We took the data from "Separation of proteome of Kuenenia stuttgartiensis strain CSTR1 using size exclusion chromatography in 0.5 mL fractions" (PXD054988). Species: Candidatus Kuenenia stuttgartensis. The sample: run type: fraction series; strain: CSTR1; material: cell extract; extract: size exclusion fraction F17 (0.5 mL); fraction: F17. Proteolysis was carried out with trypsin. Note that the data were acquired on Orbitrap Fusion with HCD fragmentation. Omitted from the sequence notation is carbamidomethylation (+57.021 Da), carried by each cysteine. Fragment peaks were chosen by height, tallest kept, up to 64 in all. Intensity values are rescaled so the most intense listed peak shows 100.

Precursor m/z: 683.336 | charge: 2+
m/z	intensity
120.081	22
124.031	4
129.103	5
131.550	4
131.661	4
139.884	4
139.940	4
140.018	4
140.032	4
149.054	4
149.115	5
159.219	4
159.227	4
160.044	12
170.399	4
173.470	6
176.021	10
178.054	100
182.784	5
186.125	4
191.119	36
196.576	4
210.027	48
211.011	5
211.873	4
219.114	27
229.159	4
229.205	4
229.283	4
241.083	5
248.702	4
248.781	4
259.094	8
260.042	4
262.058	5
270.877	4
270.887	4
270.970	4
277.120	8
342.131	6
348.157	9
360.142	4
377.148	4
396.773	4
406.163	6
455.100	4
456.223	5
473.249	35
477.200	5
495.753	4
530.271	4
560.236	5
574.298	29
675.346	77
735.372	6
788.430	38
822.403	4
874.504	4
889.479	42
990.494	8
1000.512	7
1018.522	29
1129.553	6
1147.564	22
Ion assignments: 473.249 (y4); 574.298 (y5); 675.346 (y6); 788.430 (y7); 889.479 (y8); 1018.522 (y9); 1147.564 (y10); 219.114 (b2); 348.157 (b3); 477.200 (b4); 456.223 (y4-NH3); 1000.512 (y9-H2O); 1129.553 (y10-H2O); 560.236 (b5-H2O); 191.119 (a2); 241.083 (EE-H2O internal); 259.094 (EE internal); 277.120 (FE internal); 342.131 (EET-H2O internal); 360.142 (EET internal); 406.163 (FEE internal); 120.081 (imm. F)
Leading candidate: AFEETLTTPNSR, probability 99%
PTMs: none
Elemental formula: C58H92N16O22
Explained intensity: 57%
Bonds covered: 7 of 11
Source protein: Cytochrome c551 peroxidase (ccpA, Q1Q0Y1)
Neutral mass: 1364.657 Da
Cleavage: one end was not made by the enzyme
Residues whose order the peaks leave open: A1-F2, P9-R12